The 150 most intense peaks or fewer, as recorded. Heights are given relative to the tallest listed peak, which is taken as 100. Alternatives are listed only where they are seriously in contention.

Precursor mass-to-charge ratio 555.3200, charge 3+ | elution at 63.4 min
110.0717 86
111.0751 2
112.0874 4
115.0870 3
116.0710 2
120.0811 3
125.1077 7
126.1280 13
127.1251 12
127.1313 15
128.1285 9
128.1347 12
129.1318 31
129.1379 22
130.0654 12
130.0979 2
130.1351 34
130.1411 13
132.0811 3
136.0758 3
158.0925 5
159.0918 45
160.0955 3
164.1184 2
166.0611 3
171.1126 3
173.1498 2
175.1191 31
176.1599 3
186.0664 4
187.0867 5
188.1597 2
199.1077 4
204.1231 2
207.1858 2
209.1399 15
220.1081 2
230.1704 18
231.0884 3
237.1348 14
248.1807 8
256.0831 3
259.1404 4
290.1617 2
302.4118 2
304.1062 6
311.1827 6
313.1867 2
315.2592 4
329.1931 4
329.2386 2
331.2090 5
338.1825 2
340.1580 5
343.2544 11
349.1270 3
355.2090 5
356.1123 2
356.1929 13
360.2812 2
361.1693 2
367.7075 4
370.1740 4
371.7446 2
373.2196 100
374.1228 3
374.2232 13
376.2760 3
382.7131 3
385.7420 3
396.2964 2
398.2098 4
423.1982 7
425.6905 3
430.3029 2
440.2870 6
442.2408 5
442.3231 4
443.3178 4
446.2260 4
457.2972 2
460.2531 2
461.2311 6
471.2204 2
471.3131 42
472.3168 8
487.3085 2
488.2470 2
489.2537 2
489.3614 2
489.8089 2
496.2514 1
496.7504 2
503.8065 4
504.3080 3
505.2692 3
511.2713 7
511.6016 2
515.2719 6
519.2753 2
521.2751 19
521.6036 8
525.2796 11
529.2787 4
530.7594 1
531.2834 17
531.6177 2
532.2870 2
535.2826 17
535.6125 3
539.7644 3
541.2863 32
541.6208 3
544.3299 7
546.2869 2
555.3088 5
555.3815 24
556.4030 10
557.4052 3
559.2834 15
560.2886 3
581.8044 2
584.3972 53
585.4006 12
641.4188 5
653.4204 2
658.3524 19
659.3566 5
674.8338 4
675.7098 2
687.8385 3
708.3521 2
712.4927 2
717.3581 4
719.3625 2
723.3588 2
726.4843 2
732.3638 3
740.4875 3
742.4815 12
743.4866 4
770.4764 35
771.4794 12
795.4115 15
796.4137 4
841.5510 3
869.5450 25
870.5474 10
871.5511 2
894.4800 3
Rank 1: [TMT6plex]-LQLWVHVADPTR (almost certain)
Modified residues: a TMT 6/10/11-plex tag on the N-terminus
Error: -1.6 ppm
Share of listed intensity explained: 67%
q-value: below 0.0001
Organism: Synechococcus elongatus
Precursor neutral mass: 1662.938 Da
Residues whose order the peaks leave open: P10-T11
Peak annotations:
m/z 110.0717: imm H
m/z 111.0751: imm H 13C
m/z 112.0874: imm R-NH3
m/z 126.1280: reporter ion
m/z 127.1251: reporter ion
m/z 127.1313: reporter ion
m/z 128.1285: reporter ion
m/z 128.1347: reporter ion
m/z 129.1318: reporter ion
m/z 129.1379: reporter ion
m/z 130.1351: reporter ion
m/z 130.1411: reporter ion
m/z 158.0925: y(1)-NH3
m/z 159.0918: imm W
m/z 160.0955: imm W 13C
m/z 171.1126: internal VA
m/z 175.1191: y(1)
m/z 199.1077: internal PT
m/z 209.1399: internal VH-CO
m/z 230.1704: whole tag
m/z 237.1348: internal VH
m/z 259.1404: y(2)-NH3
m/z 315.2592: a(1)
m/z 343.2544: b(1)
m/z 355.2090: y(3)-H2O
m/z 356.1929: y(3)-NH3
m/z 373.2196: y(3)
m/z 374.2232: y(3) 13C
m/z 398.2098: y(7)^2
m/z 423.1982: internal HVAD
m/z 443.3178: a(2)
m/z 471.2204: y(4)-NH3
m/z 471.3131: b(2)
m/z 472.3168: b(2) 13C
m/z 488.2470: y(4)
m/z 503.8065: b(6)^2
m/z 504.3080: b(6)^2 13C
m/z 544.3299: b(7)-H2O^2
m/z 559.2834: y(5)
m/z 560.2886: y(5) 13C
m/z 584.3972: b(3)
m/z 585.4006: b(3) 13C
m/z 658.3524: y(6)
m/z 659.3566: y(6) 13C
m/z 742.4815: a(4)
m/z 743.4866: a(4) 13C
m/z 770.4764: b(4)
m/z 771.4794: b(4) 13C
m/z 795.4115: y(7)
m/z 796.4137: y(7) 13C
m/z 841.5510: a(5)
m/z 869.5450: b(5)
m/z 870.5474: b(5) 13C
m/z 871.5511: b(5) 13C2
m/z 894.4800: y(8)

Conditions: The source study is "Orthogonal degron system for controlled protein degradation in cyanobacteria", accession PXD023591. Organism of origin: Synechococcus elongatus PCC 7942 = FACHB-805. Conditions of this sample: strain: PCC 7942; method: TMT labelling, nanoLC-MS/MS Q Exactive HF-X, HCD DDA; mixed conditions: uninduced, 2 h induced, 4 h induced degron system (3 replicates each). The digest was prepared with trypsin.